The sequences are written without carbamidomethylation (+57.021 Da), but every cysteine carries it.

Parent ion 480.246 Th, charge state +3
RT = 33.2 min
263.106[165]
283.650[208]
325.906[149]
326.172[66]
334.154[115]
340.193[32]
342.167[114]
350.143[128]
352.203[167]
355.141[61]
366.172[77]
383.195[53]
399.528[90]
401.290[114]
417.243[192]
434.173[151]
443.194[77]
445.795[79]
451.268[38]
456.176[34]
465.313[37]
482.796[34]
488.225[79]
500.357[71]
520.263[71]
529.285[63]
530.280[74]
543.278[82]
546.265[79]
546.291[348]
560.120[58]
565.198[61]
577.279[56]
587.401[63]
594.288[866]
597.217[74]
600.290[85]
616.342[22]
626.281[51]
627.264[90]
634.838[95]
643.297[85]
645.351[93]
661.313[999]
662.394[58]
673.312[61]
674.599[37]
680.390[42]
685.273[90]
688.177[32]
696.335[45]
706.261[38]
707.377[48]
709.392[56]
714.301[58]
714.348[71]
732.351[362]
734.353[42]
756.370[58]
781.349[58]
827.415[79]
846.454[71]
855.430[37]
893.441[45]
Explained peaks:
mz,ion
334.154,b3-18
417.243,y3
546.291,y4
594.288,b5
643.297,y5-18
661.313,y5
707.377,b6
714.348,y6-18
732.351,y6
827.415,y7-18
893.441,b8
Match: DVHEILADEELR 0.90
PTMs: none
Share of listed intensity explained: 45%
Backbone bonds with an ion: 5 of 11
Neutral mass: 1437.716 Da
Order taken from the database: D1-I5, E10-R12

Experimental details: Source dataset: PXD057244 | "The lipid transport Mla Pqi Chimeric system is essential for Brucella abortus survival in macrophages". The sample derives from Brucella abortus. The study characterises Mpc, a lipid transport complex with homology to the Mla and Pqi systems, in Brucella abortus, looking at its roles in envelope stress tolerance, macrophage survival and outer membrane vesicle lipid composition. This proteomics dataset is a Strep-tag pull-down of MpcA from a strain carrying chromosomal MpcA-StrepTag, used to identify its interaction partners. Cells lysed with DDM buffer and sonicated; avidin blocking; MpcA-StrepTag affinity purification on MagStrep XT beads; FASP tryptic digestion; LC-MS/MS on a timsTOF Pro. Proteolysis: trypsin. The measurements were made on timsTOF Pro.